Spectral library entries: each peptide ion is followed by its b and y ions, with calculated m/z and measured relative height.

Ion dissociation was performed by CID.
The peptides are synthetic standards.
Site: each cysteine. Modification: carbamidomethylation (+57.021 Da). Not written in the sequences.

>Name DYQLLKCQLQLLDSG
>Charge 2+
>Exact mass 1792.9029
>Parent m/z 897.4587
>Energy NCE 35
278.098; 0.01 <y3>
279.098; 0.01 <b2>
391.182; 0.04 <y4>
407.156; 0.04 <b3>
461.229; 0.01 <b7^2>
504.266; 0.08 <y5>
520.240; 0.08 <b4>
525.258; 0.01 <b8^2>
581.300; 0.01 <y10^2>
581.800; 0.05 <b9^2>
632.325; 0.11 <y6>
633.324; 0.23 <b5>
645.829; 0.29 <b10^2>
694.384; 0.06 <y12^2>
702.371; 1.00 <b11^2>
745.409; 0.11 <y7>
758.913; 0.70 <b12^2>
761.419; 0.05 <b6>
816.427; 0.27 <b13^2>
859.943; 0.66 <b14^2>
873.468; 0.02 <y8>
921.450; 0.03 <b7>
1033.498; 0.07 <y9>
1049.508; 0.10 <b8>
1161.593; 0.13 <y10>
1162.593; 0.31 <b9>
1274.677; 0.04 <y11>
1290.651; 0.23 <b10>
1387.761; 0.02 <y12>
1403.735; 0.18 <b11>
1515.820; 0.01 <y13>
1516.819; 0.03 <b12>
1631.846; 0.01 <b13>
1678.883; 0.01 <y14>

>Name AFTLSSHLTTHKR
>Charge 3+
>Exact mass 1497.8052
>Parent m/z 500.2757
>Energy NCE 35
152.111; 0.01 <y2^2>
175.119; 0.02 <y1>
219.113; 0.07 <b2>
220.640; 0.01 <y3^2>
271.164; 0.01 <y4^2>
303.214; 0.02 <y2>
320.160; 0.04 <b3>
321.688; 0.01 <y5^2>
378.230; 0.01 <y6^2>
429.229; 0.02 <b8^2>
433.245; 0.01 <b4>
440.273; 0.02 <y3>
446.759; 0.02 <y7^2>
479.753; 0.05 <b9^2>
490.275; 0.05 <y8^2>
520.277; 0.01 <b5>
530.277; 0.01 <b10^2>
533.791; 0.21 <y9^2>
541.320; 0.01 <y4>
590.333; 0.23 <y10^2>
598.807; 0.01 <b11^2>
607.309; 0.02 <b6>
640.857; 1.00 <y11^2>
642.368; 0.26 <y5>
662.854; 0.03 <b12^2>
714.391; 0.03 <y12^2>
744.367; 0.01 <b7>
755.452; 0.01 <y6>
857.452; 0.01 <b8>
892.511; 0.01 <y7>
958.499; 0.01 <b9>
979.543; 0.01 <y8>
1059.547; 0.01 <b10>
1066.575; 0.01 <y9>
1196.606; 0.01 <b11>

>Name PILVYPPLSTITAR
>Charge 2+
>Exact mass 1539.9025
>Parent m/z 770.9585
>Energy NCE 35
246.156; 0.01 <y2>
324.228; 0.10 <b3>
347.204; 0.01 <y3>
381.229; 0.01 <y7^2>
423.297; 0.15 <b4>
429.756; 0.01 <y8^2>
460.288; 0.01 <y4>
478.282; 0.03 <y9^2>
561.336; 0.01 <y5>
586.360; 0.44 <b5>
609.348; 0.01 <y11^2>
648.367; 0.01 <y6>
665.890; 0.02 <y12^2>
683.413; 0.02 <b6>
722.432; 0.01 <y13^2>
761.452; 0.03 <y7>
858.504; 0.04 <y8>
893.549; 0.01 <b8>
955.557; 1.00 <y9>
980.582; 0.01 <b9>
1081.629; 0.01 <b10>
1118.620; 0.38 <y10>
1194.713; 0.01 <b11>
1217.689; 0.09 <y11>
1295.761; 0.01 <b12>
1330.773; 0.06 <y12>
1366.798; 0.01 <b13>
1443.857; 0.01 <y13>

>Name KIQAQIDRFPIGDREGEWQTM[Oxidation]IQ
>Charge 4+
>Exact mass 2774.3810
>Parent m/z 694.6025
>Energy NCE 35
221.145; 0.01 <b4^2>
242.186; 0.04 <b2>
260.160; 0.63 <y2>
285.174; 0.02 <b5^2>
370.245; 0.01 <b3>
399.229; 0.01 <b7^2>
399.896; 0.01 <b10^3>
407.196; 0.17 <y3>
437.591; 0.01 <b11^3>
441.282; 0.01 <b4>
456.598; 0.02 <b12^3>
477.280; 0.02 <b8^2>
508.244; 0.34 <y4>
546.974; 0.13 <b14^3>
550.814; 0.07 <b9^2>
569.341; 0.05 <b5>
589.988; 0.17 <b15^3>
599.341; 0.04 <b10^2>
636.302; 0.12 <y5>
647.298; 0.65 <y10^2>
652.010; 1.00 <b17^3>
655.883; 0.13 <b11^2>
660.320; 0.09 <y16^3>
682.425; 0.21 <b6>
684.393; 0.10 <b12^2>
698.662; 0.01 <y17^3>
714.036; 0.27 <b18^3>
733.322; 0.04 <y12^2>
736.357; 0.03 <y18^3>
741.907; 0.09 <b13^2>
789.865; 0.04 <y13^2>
797.452; 0.17 <b7>
802.722; 0.07 <y20^3>
822.381; 0.28 <y6>
845.408; 0.13 <y21^3>
877.111; 0.70 <b22^3>
884.479; 0.07 <b15^2>
951.424; 0.01 <y7>
953.553; 0.01 <b8>
977.511; 0.12 <b17^2>
1008.445; 0.03 <y8>
1047.489; 0.01 <y17^2>
1100.621; 0.01 <b9>
1134.580; 0.06 <b19^2>
1137.488; 0.03 <y9>
1185.104; 0.04 <b20^2>
1197.674; 0.01 <b10>
1258.621; 0.03 <b21^2>
1267.608; 0.01 <y21^2>
1293.589; 0.01 <y10>
1310.758; 0.01 <b11>
1315.163; 0.01 <b22^2>
1367.779; 0.01 <b12>
1465.638; 0.01 <y12>
1482.806; 0.01 <b13>

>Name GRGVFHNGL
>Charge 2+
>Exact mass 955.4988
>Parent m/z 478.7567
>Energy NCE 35
189.123; 0.02 <y2>
214.130; 0.02 <b2>
220.616; 0.01 <y4^2>
259.148; 0.01 <b5^2>
271.151; 0.01 <b3>
294.150; 0.01 <y5^2>
303.166; 0.08 <y3>
327.677; 0.32 <b6^2>
343.685; 0.01 <y6^2>
370.220; 0.18 <b4>
372.195; 0.01 <y7^2>
384.699; 1.00 <b7^2>
413.209; 0.57 <b8^2>
440.225; 0.10 <y4>
517.288; 0.25 <b5>
587.294; 0.05 <y5>
654.347; 0.50 <b6>
686.362; 0.01 <y6>
743.383; 0.03 <y7>
768.390; 0.01 <b7>
825.411; 0.01 <b8>

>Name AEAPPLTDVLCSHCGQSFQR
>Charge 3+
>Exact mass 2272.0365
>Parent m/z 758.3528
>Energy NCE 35
272.124; 0.04 <b3>
303.178; 0.01 <y2>
369.177; 0.01 <b4>
537.278; 0.01 <y4>
579.314; 0.01 <b6>
633.759; 0.01 <y10^2>
665.337; 0.02 <y5>
680.361; 0.02 <b7>
696.335; 0.02 <b13^2>
722.358; 0.03 <y6>
739.835; 0.02 <y12^2>
776.350; 0.01 <b14^2>
797.348; 0.03 <y13^2>
804.861; 0.01 <b15^2>
847.872; 0.05 <y14^2>
868.890; 0.02 <b16^2>
882.389; 0.01 <y7>
904.414; 0.01 <y15^2>
912.406; 0.01 <b17^2>
952.941; 0.47 <y16^2>
1001.467; 1.00 <y17^2>
1007.541; 0.01 <b10>
1036.986; 0.92 <y18^2>
1101.507; 0.01 <y19^2>
1106.480; 0.01 <y9>
1167.571; 0.01 <b11>
1254.604; 0.01 <b12>
1478.663; 0.01 <y12>

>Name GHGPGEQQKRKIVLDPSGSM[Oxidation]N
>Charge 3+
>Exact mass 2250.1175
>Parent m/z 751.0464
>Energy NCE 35
252.109; 0.02 <b3>
280.096; 0.02 <y2>
332.146; 0.01 <b7^2>
349.162; 0.01 <b4>
367.128; 0.01 <y3>
396.175; 0.01 <b8^2>
406.183; 0.01 <b5>
424.150; 0.02 <y4>
460.223; 0.01 <b9^2>
511.182; 0.01 <y5>
535.226; 0.01 <b6>
538.273; 0.01 <b10^2>
602.321; 0.01 <b11^2>
608.234; 0.70 <y6>
658.863; 0.05 <b12^2>
663.284; 0.01 <b7>
666.851; 0.01 <y12^2>
708.397; 0.09 <b13^2>
723.261; 0.04 <y7>
764.939; 0.09 <b14^2>
791.343; 0.01 <b8>
822.452; 1.00 <b15^2>
836.345; 0.02 <y8>
858.957; 0.01 <y15^2>
870.979; 0.02 <b16^2>
914.495; 0.11 <b17^2>
919.438; 0.01 <b9>
923.478; 0.01 <y16^2>
935.414; 0.04 <y9>
943.006; 0.12 <b18^2>
951.989; 0.01 <y17^2>
986.522; 0.16 <b19^2>
1000.515; 0.17 <y18^2>
1029.026; 0.68 <y19^2>
1048.498; 0.01 <y10>
1060.039; 0.12 <b20^2>
1075.539; 0.01 <b10>
1097.555; 0.01 <y20^2>
1176.593; 0.01 <y11>
1203.634; 0.01 <b11>
1316.718; 0.01 <b12>
1332.694; 0.01 <y12>
1415.787; 0.01 <b13>
1643.898; 0.01 <b15>

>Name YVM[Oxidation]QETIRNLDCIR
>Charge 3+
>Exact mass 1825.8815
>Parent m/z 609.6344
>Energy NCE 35
175.119; 0.01 <y1>
263.139; 0.07 <b2>
282.134; 0.01 <y4^2>
288.203; 0.01 <y2>
410.174; 0.04 <b3>
448.234; 0.06 <y3>
473.748; 0.03 <y7^2>
519.258; 0.02 <b8^2>
530.290; 0.04 <y8^2>
538.233; 0.01 <b4>
563.261; 0.09 <y4>
576.279; 0.04 <b9^2>
580.814; 0.11 <y9^2>
632.821; 0.06 <b10^2>
645.335; 0.09 <y10^2>
667.276; 0.02 <b5>
676.345; 0.02 <y5>
690.335; 0.02 <b11^2>
709.364; 0.27 <y11^2>
768.323; 0.02 <b6>
770.350; 0.01 <b12^2>
782.882; 1.00 <y12^2>
790.388; 0.03 <y6>
832.416; 0.06 <y13^2>
881.407; 0.01 <b7>
946.489; 0.01 <y7>
1037.508; 0.01 <b8>
1151.551; 0.01 <b9>

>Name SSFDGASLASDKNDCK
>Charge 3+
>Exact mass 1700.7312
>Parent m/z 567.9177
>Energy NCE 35
154.075; 0.01 <y2^2>
175.071; 0.09 <b2>
307.143; 0.10 <y2>
322.140; 0.02 <b3>
332.658; 0.02 <y5^2>
422.170; 0.01 <y3>
433.687; 0.04 <y7^2>
437.167; 0.10 <b4>
469.206; 0.03 <y8^2>
494.188; 0.01 <b5>
525.748; 0.03 <y9^2>
536.213; 0.02 <y4>
569.264; 0.01 <y10^2>
583.770; 0.01 <b12^2>
604.782; 0.08 <y11^2>
633.293; 0.58 <y12^2>
640.791; 0.01 <b13^2>
652.257; 0.01 <b7>
664.308; 0.02 <y5>
690.807; 1.00 <y13^2>
698.305; 0.07 <b14^2>
778.320; 0.02 <b15^2>
779.335; 0.01 <y6>
807.857; 0.12 <y15^2>
836.378; 0.01 <b9>
866.367; 0.01 <y7>
923.411; 0.01 <b10>
937.404; 0.01 <y8>
1038.438; 0.01 <b11>
1137.521; 0.01 <y10>
1166.532; 0.01 <b12>

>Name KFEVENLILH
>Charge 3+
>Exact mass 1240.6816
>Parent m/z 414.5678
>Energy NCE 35
135.084; 0.01 <y2^2>
156.077; 0.10 <y1>
191.626; 0.02 <y3^2>
203.110; 0.01 <b3^2>
248.168; 0.08 <y4^2>
252.644; 0.02 <b4^2>
269.161; 0.47 <y2>
276.171; 0.03 <b2>
305.190; 0.20 <y5^2>
317.166; 0.19 <b5^2>
369.711; 0.05 <y6^2>
374.187; 0.23 <b6^2>
382.245; 1.00 <y3>
405.213; 0.13 <b3>
419.245; 0.02 <y7^2>
430.729; 0.45 <b7^2>
483.766; 0.01 <y8^2>
487.271; 0.09 <b8^2>
495.329; 0.22 <y4>
504.282; 0.39 <b4>
543.813; 0.01 <b9^2>
557.301; 0.03 <y9^2>
609.372; 0.32 <y5>
633.324; 0.21 <b5>
738.414; 0.01 <y6>
747.367; 0.41 <b6>
837.483; 0.01 <y7>
860.451; 0.04 <b7>
973.535; 0.01 <b8>

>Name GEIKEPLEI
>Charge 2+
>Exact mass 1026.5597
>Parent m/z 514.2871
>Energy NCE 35
187.071; 0.09 <b2>
261.145; 0.10 <y2>
279.150; 0.01 <b5^2>
300.155; 0.09 <b3>
327.676; 0.01 <b6^2>
374.229; 0.01 <y3>
384.219; 0.06 <b7^2>
421.255; 0.11 <y7^2>
428.250; 0.05 <b4>
448.740; 1.00 <b8^2>
471.281; 0.12 <y4>
485.776; 0.02 <y8^2>
557.293; 0.12 <b5>
600.324; 0.09 <y5>
654.346; 0.02 <b6>
728.419; 0.22 <y6>
767.430; 0.44 <b7>
841.503; 0.20 <y7>
896.472; 0.69 <b8>
970.546; 0.01 <y8>